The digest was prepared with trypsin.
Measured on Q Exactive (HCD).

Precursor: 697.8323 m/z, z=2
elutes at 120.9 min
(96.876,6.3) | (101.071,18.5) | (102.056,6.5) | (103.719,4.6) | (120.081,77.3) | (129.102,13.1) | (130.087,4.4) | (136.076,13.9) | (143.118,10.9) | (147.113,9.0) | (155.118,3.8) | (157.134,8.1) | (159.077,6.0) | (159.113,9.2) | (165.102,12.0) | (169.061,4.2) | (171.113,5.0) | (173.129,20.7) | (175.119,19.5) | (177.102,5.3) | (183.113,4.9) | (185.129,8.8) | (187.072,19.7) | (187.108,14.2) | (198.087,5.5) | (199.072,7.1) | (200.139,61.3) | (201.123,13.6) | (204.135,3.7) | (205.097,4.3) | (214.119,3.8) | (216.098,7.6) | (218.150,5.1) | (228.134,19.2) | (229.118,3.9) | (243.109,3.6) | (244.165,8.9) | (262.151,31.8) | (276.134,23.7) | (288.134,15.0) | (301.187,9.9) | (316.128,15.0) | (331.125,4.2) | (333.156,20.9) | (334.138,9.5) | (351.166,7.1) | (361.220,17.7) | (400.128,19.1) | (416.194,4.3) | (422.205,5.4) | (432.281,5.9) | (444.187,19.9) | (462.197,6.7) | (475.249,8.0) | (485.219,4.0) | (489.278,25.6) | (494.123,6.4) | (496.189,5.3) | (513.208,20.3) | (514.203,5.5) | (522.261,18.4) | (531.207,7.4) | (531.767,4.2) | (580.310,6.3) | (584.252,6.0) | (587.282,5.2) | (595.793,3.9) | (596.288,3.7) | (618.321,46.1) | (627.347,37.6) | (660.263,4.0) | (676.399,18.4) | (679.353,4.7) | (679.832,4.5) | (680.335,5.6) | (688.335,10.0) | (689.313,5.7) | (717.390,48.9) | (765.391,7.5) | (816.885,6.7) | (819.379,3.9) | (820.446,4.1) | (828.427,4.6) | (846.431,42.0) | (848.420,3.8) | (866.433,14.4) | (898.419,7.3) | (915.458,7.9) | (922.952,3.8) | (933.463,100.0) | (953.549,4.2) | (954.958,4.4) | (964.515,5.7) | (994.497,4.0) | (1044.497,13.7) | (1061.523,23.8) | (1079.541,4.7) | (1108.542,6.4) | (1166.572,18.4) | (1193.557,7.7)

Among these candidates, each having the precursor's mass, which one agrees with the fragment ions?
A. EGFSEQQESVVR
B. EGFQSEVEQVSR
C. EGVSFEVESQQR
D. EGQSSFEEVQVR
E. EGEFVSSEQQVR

B, that is, EGFQSEVEQVSR. The b and y ions that match come to 5 for A, 12 for B, 2 for C, 2 for D and 3 for E.

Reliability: 0.99
Assigned peaks: 175.119 = y1; 262.151 = y2; 361.220 = y3; 489.278 = y4; 618.321 = y5; 717.390 = y6; 846.431 = y7; 933.463 = y8; 1061.523 = y9; 187.072 = b2; 334.138 = b3; 462.197 = b4; 828.427 = y7-H2O; 915.458 = y8-H2O; 1044.497 = y9-NH3; 522.261 = y9-H2O++; 595.793 = y10-H2O++; 596.288 = y10-NH3++; 169.061 = b2-H2O; 316.128 = b3-H2O; 444.187 = b4-H2O; 660.263 = b6-H2O; 102.056 = a1; 159.077 = a2; 689.313 = p-NH3++; 159.113 = internal VS-CO; 177.102 = internal GF-CO; 187.108 = internal VS; 198.087 = internal QS-H2O; 200.139 = internal QV-CO; 201.123 = internal EV-CO; 205.097 = internal GF; 216.098 = internal QS; 228.134 = internal QV; 229.118 = internal EV; 276.134 = internal FQ; 333.156 = internal GFQ; 101.071 = imm(Q); 120.081 = imm(F)